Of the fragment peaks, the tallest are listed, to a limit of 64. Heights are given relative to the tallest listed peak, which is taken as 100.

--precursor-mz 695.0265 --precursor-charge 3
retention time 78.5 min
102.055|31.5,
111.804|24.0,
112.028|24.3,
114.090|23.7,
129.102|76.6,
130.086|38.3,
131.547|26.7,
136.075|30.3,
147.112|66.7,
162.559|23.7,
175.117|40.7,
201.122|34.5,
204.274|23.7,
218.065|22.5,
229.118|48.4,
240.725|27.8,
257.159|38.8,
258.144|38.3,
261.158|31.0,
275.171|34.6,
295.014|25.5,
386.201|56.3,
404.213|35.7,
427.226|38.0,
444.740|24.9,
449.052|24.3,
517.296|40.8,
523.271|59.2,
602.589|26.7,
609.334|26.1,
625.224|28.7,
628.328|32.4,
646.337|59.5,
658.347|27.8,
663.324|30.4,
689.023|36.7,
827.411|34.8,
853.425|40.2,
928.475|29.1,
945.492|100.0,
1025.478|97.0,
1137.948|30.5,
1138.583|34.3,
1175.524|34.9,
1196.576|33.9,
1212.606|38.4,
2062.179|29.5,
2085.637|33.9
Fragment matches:
a1+	102.055
y1-H2O+	129.102
y1-NH3+	130.086
y1+	147.112
internal DL-CO	201.122
internal DL	229.118
y2-H2O+	257.159
y2-NH3+	258.144
y2+	275.171
y3-H2O+	386.201
y3+	404.213
b7++	427.226
y6++	444.740
y4+	517.296
b5-H2O+	609.334
y5-H2O+	628.328
y5+	646.337
precursor-H2O+++	689.023
b7+	853.425
y7-NH3+	928.475
y7+	945.492
b9+	1025.478
b10+	1138.583
y10-H2O+	1212.606
Assignment: EDLRLPEGDLGK[GG]EIEQK
How sure: near certain
Modifications: a diglycine remnant of ubiquitin on K12
Formula: C88H147N25O33
Matched intensity: 60%
Cleavages seen: 9 of 16
Neutral mass: 2082.058 Da
Order taken from the database: E1-E7, G8-D9

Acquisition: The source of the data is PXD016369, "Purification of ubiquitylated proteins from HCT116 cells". Species: Homo sapiens. Urea lysis with bortezomib; ubiquitylated proteins captured with biotinylated TR-TUBE and streptavidin beads, trypsin digestion, K-ε-GG antibody enrichment of di-Gly peptides, SDB/GC desalting; label-free LC-MS/MS on Q Exactive. Conditions of this sample: strain: HCT116; material: cells; health: colon carcinoma; treatment: untreated; dose: 0 M; time: 0 min; extract: di-Gly peptide enrichment of TUBE-captured ubiquitylated proteins. Enzymatic digestion was performed using trypsin. Run on Q Exactive.